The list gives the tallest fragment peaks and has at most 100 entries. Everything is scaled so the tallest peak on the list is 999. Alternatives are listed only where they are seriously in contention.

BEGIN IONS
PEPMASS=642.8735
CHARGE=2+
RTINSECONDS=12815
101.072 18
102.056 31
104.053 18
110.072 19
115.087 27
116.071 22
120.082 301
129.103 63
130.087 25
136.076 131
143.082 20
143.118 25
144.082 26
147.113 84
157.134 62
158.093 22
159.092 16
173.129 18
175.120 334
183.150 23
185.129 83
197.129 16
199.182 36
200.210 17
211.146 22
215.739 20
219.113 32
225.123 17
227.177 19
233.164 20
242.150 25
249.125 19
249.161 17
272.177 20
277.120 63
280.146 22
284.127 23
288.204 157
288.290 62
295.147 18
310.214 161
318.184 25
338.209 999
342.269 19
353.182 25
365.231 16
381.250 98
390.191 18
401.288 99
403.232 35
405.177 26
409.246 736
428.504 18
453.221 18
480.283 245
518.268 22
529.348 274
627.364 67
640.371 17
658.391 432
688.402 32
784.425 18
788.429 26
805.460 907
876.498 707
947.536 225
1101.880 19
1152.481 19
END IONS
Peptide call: (-17.03)-QLLAAFEQLLR
ID confidence: 0.99
Other candidates: none in contention
Modified residues: cyclisation to pyroglutamate on the N-terminus | Molecular formula: C60H97N15O16 | Error: +6.7 ppm | Matched intensity: 86% | Backbone bonds with an ion: 9 of 10 | Protein's organism: Homo sapiens
Fragment ions:
175.12  y1
288.20  y2
401.29  y3
529.35  y4
658.39  y5
805.46  y6
403.23  y6++
876.50  y7
947.54  y8
225.12  b2
338.21  b3
409.25  b4
480.28  b5
158.09  y1-NH3
788.43  y6-NH3
197.13  a2
310.21  a3
381.25  a4
115.09  internal-AA-CO
143.08  internal-AA
157.13  internal-LA-CO
185.13  internal-LA
199.18  internal-LL-CO
219.11  internal-AF
227.18  internal-LL
242.15  internal-QL
249.13  internal-FE-CO
277.12  internal-FE
405.18  internal-FEQ
101.07  Imm-Q
102.06  Imm-E
120.08  Imm-F

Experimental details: The sample was taken from Homo sapiens. Sample conditions: method: Q Exactive, LC-MS/MS. Protease: trypsin. The data were collected using HCD fragmentation.